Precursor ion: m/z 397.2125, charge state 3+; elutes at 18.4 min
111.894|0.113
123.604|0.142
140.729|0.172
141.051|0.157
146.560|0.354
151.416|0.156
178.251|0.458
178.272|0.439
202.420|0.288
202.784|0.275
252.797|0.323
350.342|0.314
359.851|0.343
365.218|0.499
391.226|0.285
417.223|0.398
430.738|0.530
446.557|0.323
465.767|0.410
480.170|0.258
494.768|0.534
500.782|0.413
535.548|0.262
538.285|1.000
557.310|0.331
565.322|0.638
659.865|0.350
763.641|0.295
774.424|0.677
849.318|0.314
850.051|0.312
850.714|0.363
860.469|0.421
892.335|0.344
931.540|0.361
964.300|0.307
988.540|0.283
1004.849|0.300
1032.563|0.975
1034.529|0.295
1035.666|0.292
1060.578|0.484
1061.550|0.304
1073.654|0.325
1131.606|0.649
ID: NERRRMQSI
Match probability: 99%
PTMs: none
Molecular formula: C46H84N20O15S
Monoisotopic mass: 1188.6146 Da
Intensity explained: 31%
Bonds covered: 6 of 8
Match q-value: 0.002
Species: Homo sapiens
Neutral mass: 1188.616 Da
Residues whose order the peaks leave open: N1-E2
Peaks accounted for:
365.218: c5++
417.223: c3
430.738: c6++
465.767: z7++
494.768: c7++
538.285: c8++
774.424: z6
860.469: c6
988.540: c7
1060.578: z8+H

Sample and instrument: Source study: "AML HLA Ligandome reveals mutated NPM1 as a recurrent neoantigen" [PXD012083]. Derived from Homo sapiens. Recorded for this sample: clinical group: acute myeloid leukemia; extract: HLA-bound peptides (immunoprecipitation). The peptides were analyzed without enzymatic digestion. Note that fragmentation was by EThcD.